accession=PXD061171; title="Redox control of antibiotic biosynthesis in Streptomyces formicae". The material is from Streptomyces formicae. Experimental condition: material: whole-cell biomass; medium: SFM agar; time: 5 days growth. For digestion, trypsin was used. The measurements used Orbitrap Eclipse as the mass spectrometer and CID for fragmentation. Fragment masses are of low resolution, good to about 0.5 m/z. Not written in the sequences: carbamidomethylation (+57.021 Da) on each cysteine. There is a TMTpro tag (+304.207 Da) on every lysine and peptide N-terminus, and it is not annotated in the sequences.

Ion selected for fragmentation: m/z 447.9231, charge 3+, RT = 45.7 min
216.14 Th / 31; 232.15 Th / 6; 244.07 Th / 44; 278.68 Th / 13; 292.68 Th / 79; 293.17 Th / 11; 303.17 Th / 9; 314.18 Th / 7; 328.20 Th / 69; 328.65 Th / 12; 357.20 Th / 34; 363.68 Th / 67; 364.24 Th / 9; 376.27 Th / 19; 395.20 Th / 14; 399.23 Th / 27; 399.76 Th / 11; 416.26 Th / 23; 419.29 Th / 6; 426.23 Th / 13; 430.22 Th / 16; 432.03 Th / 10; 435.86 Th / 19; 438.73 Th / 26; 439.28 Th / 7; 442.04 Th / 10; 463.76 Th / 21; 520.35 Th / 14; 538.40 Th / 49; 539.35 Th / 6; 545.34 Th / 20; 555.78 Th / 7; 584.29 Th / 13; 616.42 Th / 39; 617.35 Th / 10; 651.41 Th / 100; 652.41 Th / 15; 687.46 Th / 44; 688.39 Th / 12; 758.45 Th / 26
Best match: AAHAAAELAGR
Conf.: 99%
Modifications: only the fixed ones | Elemental formula: C51[13C]7H97N17[15N]2O17 | Theoretical neutral mass: 1340.7485 Da | Matched intensity: 55% | Protein match: Alcohol dehydrogenase, zinc-binding (KY5_3506c, A0A291QAP5) | Precursor neutral mass: 1340.747 Da
Matched peaks: b3++ at 292.68, b4++ at 328.20, b5++ at 363.68, y7+ at 687.46, y6+ at 616.42, b6++ or y4-NH3+ at 399.23, y8+ at 758.45, y4+ at 416.26, b7++ at 463.76, y5+ at 545.34, b1+ at 376.27, b8++ at 520.35, b3+ or b10++ at 584.29, y7+ isotope at 688.39, prec-H2O+++ at 442.04, y6+ isotope at 617.35, y3+ at 303.17, b9++ at 555.78, y9-H2O++ at 439.28, y2+ at 232.15, a2+ at 419.29